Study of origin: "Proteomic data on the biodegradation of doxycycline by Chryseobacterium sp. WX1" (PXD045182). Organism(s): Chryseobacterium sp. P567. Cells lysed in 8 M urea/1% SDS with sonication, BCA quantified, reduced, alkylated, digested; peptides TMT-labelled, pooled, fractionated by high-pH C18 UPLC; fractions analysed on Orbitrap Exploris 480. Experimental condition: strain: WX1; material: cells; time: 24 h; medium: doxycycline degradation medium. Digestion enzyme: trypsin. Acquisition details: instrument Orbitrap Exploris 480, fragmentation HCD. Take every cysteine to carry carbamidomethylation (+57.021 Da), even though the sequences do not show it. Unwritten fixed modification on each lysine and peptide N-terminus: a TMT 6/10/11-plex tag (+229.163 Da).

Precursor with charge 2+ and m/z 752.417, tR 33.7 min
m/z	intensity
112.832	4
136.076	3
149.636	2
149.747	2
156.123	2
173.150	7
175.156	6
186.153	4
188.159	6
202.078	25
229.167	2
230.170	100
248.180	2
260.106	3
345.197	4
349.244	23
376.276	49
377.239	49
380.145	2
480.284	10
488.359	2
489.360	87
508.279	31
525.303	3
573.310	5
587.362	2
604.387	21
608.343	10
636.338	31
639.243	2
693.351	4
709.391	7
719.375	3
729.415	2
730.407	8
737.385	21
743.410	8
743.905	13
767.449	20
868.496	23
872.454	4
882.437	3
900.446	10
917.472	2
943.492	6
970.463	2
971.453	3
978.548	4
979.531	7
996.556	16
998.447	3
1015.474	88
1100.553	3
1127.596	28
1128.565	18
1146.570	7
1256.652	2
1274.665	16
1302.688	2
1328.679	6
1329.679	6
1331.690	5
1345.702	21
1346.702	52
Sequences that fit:
* FMQTYDIK [99%]
Modifications: only the fixed ones | Calculated monoisotopic mass: 1502.8209 Da | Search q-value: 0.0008 | Order not fixed by the main ion series: none
Identified fragments:
230.170  cleaved tag
1015.474  b6+
489.360  y2+
377.239  b1+
376.276  y1+
508.279  b2+
636.338  b3+
1127.596  y7+
349.244  a1+
868.496  y5+
737.385  b4+
604.387  y3+
767.449  y4+
1128.565  b7+
996.556  y6+
743.905  prec-NH3++
608.343  a3+
900.446  b5+
480.284  a2+
743.410  prec-H2O++
979.531  y6-NH3+
709.391  a4+
872.454  a5+
978.548  y6-H2O+
136.076  immonium Y
719.375  b4-H2O+
260.106  internal MQ
882.437  b5-H2O+
998.447  b6-NH3+
380.145  internal TYD
587.362  y3-NH3+